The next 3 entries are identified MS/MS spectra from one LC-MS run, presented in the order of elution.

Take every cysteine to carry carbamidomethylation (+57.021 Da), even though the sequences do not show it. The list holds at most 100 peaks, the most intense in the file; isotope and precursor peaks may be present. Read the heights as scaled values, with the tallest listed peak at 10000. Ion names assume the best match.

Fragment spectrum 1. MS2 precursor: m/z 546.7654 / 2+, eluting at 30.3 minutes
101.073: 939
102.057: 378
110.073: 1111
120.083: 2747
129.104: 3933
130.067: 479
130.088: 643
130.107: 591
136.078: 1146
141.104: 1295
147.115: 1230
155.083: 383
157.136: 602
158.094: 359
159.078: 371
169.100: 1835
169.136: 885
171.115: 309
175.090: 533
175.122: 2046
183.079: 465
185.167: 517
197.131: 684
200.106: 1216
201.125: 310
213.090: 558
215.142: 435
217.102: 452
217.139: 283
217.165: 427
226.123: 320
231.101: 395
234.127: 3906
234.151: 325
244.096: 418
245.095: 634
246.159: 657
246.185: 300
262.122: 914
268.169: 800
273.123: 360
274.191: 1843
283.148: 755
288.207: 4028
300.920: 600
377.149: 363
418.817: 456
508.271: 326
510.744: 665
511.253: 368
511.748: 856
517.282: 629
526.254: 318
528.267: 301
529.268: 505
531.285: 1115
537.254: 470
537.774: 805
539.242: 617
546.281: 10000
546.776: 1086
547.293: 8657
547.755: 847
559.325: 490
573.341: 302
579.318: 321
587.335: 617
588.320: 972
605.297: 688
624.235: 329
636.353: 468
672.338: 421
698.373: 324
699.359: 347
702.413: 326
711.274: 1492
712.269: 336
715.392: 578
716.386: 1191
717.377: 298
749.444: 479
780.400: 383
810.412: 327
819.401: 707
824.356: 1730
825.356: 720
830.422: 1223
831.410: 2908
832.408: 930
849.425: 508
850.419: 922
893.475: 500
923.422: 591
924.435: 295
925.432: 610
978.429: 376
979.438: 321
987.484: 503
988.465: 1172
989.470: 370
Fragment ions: imm(Q) = 101.07; imm(F) = 120.08; y1-NH3 = 158.09; y1 = 175.12; a2 = 234.13; b2-NH3 = 245.10; b2 = 262.12; y2 = 274.19; b3 = 377.15; y4 = 517.28; y5 = 588.32; y6-NH3 = 699.36; y6 = 716.39; y7 = 831.41; y7 iso1 = 832.41
Sequence: NFDQAQN[Deamidated]VR
P(correct): 99%
Modified residues: deamidation on N7 | Molecular formula: C45H69N15O17 | Precursor mass error: +15.2 ppm | Precursor neutral mass: 1091.516 Da | Order not shown by the fragments: N1-F2, Q6-N7

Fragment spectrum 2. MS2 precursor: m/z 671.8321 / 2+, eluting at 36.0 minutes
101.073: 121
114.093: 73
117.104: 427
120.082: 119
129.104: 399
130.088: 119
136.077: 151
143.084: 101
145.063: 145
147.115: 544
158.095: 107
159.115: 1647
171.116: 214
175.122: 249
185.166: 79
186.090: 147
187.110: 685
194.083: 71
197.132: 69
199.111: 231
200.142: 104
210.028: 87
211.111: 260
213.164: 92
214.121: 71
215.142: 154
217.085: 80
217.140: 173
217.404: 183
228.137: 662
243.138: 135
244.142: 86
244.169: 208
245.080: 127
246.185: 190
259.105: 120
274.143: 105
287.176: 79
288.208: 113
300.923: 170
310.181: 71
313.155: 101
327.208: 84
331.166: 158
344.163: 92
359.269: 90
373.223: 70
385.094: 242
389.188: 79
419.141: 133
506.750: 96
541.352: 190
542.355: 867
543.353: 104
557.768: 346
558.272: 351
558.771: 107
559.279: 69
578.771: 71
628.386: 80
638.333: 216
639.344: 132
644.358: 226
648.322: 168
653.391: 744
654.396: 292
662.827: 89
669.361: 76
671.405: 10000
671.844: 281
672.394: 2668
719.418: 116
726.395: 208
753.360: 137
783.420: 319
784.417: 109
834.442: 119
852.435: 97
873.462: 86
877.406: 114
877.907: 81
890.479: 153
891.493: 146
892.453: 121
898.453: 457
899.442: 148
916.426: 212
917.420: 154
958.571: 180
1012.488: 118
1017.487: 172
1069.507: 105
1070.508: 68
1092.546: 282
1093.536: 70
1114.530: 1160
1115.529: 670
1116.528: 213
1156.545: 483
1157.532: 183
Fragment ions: y1-H2O = 129.10; y1-NH3 = 130.09; imm(Y) = 136.08; y1 = 147.12; a2 = 159.12; b2 = 187.11; y2 = 246.19; int. SGN = 259.11; b3 = 274.14; b4-H2O = 313.16; b4 = 331.17; y3 = 359.27; y9++ = 506.75; y11++ = 578.77; precursor-H2O++ = 662.83; y7-CH4SO = 719.42; y6 = 726.40; y7 = 783.42; y7 iso1 = 784.42; y8-CH4SO = 834.44; y8 = 898.45; y9 = 1012.49; y10 = 1069.51; y10 iso1 = 1070.51; y11-CH4SO = 1092.55; y11 = 1156.55
Sequence: SVSGNN[Deamidated]GGYM[Oxidation]IVK
P(correct): 99%
Modified residues: deamidation on N6 and oxidation on M10 | Molecular formula: C56H91N15O21S | Precursor mass error: +19.5 ppm | Precursor neutral mass: 1341.650 Da | Order not shown by the fragments: S1-V2, G8-M10

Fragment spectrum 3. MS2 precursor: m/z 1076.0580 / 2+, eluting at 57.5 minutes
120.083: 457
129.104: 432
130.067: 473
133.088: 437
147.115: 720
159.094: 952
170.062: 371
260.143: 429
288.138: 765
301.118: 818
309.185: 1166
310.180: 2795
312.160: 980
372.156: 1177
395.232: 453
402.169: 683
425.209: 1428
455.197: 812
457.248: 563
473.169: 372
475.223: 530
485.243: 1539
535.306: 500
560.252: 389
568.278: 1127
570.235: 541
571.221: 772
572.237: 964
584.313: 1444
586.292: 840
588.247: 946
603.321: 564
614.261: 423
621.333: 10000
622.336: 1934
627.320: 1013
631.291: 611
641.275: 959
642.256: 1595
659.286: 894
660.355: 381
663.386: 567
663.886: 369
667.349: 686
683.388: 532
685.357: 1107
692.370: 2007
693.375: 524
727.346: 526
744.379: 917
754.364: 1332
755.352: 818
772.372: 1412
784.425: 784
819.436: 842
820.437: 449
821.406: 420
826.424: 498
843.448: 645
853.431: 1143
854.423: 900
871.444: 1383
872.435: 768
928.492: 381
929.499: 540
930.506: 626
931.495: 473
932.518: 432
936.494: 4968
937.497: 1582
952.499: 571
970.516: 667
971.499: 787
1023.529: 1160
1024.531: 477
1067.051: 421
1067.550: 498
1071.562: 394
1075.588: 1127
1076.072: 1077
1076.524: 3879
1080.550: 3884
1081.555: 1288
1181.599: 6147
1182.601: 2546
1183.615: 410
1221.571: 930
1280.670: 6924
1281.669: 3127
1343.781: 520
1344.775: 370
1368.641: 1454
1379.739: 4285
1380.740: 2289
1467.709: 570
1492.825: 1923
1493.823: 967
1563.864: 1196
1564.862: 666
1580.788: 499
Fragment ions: imm(F) = 120.08; y1-H2O = 129.10; y1 = 147.12; imm(W) = 159.09; a2 = 260.14; b2 = 288.14; int. N[Deamidated]GQ = 301.12; y2 = 310.18; int. PVD = 312.16; int. N[Deamidated]GQA = 372.16; int. TN[Deamidated]GQ = 402.17; y3 = 425.21; int. PVDY = 475.22; a5 = 560.25; b5-H2O = 570.24; b5-NH3 = 571.22; b5 = 588.25; y5-H2O = 603.32; y5 = 621.33; y5 iso1 = 622.34; int. PFAPVD = 627.32; a6 = 631.29; b6-H2O = 641.28; b6-NH3 = 642.26; b6 = 659.29; y6 = 692.37; y6 iso1 = 693.38; a7 = 744.38; b7-H2O = 754.36; b7-NH3 = 755.35; b7 = 772.37; a8 = 843.45; b8-H2O = 853.43; b8-NH3 = 854.42; b8 = 871.44; y8 = 936.49; y8 iso1 = 937.50; b9-H2O = 952.50; b9 = 970.52; y9 = 1023.53; y9 iso1 = 1024.53; precursor-H2O++ = 1067.05; precursor-H2O++ iso1 = 1067.55; b10 = 1071.56; y10 = 1080.55; y10 iso1 = 1081.56; y11 = 1181.60; y11 iso1 = 1182.60; y12 = 1280.67; y12 iso1 = 1281.67; y13 = 1379.74; y13 iso1 = 1380.74; y14 = 1492.83; y14 iso1 = 1493.82; y15 = 1563.86; y15 iso1 = 1564.86
Sequence: WTN[Deamidated]GQALVVTGSPFAPVDYK
P(correct): 98%
Modified residues: deamidation on N3 | Molecular formula: C100H147N23O30 | Precursor mass error: +15.3 ppm | Precursor neutral mass: 2150.101 Da | Order not shown by the fragments: W1-T2, N3-Q5, P13-F14, P16-V17

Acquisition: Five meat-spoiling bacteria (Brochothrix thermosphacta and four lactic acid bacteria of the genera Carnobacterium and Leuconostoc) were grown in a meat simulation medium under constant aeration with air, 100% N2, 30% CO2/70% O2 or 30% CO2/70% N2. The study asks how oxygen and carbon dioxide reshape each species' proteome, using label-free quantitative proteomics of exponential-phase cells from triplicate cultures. Proteolytic enzyme: trypsin. MS/MS on Q Exactive HF-X, fragmentation by HCD.